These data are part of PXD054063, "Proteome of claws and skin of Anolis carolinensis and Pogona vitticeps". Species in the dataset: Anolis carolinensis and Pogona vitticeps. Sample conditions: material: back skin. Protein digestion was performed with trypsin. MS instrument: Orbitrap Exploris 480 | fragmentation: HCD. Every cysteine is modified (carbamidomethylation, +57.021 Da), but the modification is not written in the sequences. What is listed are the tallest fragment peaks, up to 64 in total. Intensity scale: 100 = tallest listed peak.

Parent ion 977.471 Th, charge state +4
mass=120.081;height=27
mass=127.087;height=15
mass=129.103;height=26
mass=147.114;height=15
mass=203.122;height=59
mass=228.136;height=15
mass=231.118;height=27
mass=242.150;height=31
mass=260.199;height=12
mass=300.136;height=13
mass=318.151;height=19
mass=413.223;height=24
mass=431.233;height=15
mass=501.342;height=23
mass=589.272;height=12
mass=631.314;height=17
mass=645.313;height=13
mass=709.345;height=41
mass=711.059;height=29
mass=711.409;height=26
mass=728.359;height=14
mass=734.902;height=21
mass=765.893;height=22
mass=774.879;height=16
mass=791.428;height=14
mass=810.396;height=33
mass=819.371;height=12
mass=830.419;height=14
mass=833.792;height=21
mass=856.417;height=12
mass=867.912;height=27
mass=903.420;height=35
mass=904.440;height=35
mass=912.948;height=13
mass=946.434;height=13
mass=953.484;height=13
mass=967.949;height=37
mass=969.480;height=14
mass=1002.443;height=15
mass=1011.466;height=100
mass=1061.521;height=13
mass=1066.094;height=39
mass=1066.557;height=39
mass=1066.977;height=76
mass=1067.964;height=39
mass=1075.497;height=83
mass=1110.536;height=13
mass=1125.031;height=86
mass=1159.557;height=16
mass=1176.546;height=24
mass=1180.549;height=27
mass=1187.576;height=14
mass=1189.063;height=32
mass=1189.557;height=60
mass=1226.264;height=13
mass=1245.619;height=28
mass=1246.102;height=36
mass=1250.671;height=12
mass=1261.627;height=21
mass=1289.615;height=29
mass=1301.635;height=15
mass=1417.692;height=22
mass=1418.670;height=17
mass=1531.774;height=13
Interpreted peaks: 1011.466 y18^2+, 1125.031 y20^2+, 1075.497 y19^2+, 1066.977 y19-NH3^2+, 1189.557 y21^2+ 13C, 203.122 a2, 709.345 b12^2+, 967.949 y17^2+, 903.420 y16^2+, 810.396 y14^2+, 1189.063 y21^2+, 242.150 int LQ, 1289.615 b11, 1245.619 y22^2+, 1180.549 y21-NH3^2+, 867.912 y15^2+, 231.118 b2, 129.103 y1-H2O, 413.223 b4-H2O, 1176.546 b10, 501.342 y4, 765.893 b13^2+, 1417.692 b12, 1261.627 y10, 318.151 b3, 631.314 y10^2+, 1159.557 y30^3+, 774.879 y13^2+, 228.136 int QV, 431.233 b4, 147.114 y1, 300.136 b3-H2O, 645.313 b11^2+, 1061.521 b9, 1226.264 y32^3+, 260.199 y2, 819.371 b7
Match: MVSLMQEKNDLQLQVQSEADATADAEERCDQLIK - 0.99
Calculated monoisotopic mass: 3905.8445 Da
Cleavages seen: 21 of 33
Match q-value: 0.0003
Precursor neutral mass: 3905.855 Da
Residues the ladder does not order: M1-V2, M5-E7, K8-N9, T22-D24, A25-D30, Q31-L32